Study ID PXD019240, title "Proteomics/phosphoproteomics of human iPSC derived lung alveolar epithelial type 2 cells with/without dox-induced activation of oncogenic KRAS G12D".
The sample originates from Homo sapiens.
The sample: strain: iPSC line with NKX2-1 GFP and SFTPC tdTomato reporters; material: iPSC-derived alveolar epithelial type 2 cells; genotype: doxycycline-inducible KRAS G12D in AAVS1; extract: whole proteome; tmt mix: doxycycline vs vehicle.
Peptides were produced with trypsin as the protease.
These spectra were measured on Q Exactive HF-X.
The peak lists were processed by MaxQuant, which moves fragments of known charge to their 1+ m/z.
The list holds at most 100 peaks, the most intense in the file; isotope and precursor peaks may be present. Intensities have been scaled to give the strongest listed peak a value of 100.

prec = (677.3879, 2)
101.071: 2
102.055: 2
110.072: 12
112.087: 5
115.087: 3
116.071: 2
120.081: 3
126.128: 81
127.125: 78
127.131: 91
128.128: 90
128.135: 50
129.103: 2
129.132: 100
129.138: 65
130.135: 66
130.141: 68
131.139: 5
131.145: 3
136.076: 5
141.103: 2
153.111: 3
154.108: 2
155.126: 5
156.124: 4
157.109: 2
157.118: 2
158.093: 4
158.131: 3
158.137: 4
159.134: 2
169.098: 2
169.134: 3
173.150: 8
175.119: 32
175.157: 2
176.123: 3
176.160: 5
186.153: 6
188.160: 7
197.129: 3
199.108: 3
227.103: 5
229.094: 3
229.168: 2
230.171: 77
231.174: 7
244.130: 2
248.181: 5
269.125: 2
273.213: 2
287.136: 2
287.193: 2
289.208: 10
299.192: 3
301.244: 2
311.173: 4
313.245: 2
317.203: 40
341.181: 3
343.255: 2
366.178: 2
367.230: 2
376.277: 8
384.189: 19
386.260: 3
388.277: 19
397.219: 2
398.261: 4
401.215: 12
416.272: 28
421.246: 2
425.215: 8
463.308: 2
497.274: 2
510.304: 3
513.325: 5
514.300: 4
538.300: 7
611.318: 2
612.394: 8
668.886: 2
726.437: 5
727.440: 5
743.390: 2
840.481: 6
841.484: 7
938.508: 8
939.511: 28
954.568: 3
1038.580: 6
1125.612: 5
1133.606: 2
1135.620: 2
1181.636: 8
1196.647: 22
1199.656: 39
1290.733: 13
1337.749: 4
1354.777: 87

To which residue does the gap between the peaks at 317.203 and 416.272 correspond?
The residue mass of valine (V) is 99.068, which matches the gap of 99.069.

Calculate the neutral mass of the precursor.
1352.761 Da, the result of (m/z minus 1.00728) times 2.

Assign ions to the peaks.
102.055  imm. E
112.087  imm. R-NH3
126.128  reporter ion
127.125  reporter ion
127.131  reporter ion
128.128  reporter ion
128.135  reporter ion
129.132  reporter ion
129.138  reporter ion
130.135  reporter ion
130.141  reporter ion
131.139  reporter ion
131.145  reporter ion
157.109  y1-H2O
158.093  y1-NH3
175.119  y1
176.123  y1 isotope
230.171  cleaved tag
231.174  cleaved tag isotope
287.136  y2-NH3
289.208  a1
311.173  int PVN
317.203  b1
384.189  y3-NH3
388.277  a2
398.261  b2-H2O
401.215  y3
416.272  b2
425.215  int PVNN
497.274  y4-NH3
513.325  b3
514.300  y4
538.300  int PVNNL
611.318  y5-NH3
612.394  b4
726.437  b5
840.481  b6
938.508  y8

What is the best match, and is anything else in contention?
(+229.16)-SVPVNNLPER (confidence 99%)

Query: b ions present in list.
b1, b2, b3, b4, b5 and b6.

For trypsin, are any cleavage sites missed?
Missed sites: 0.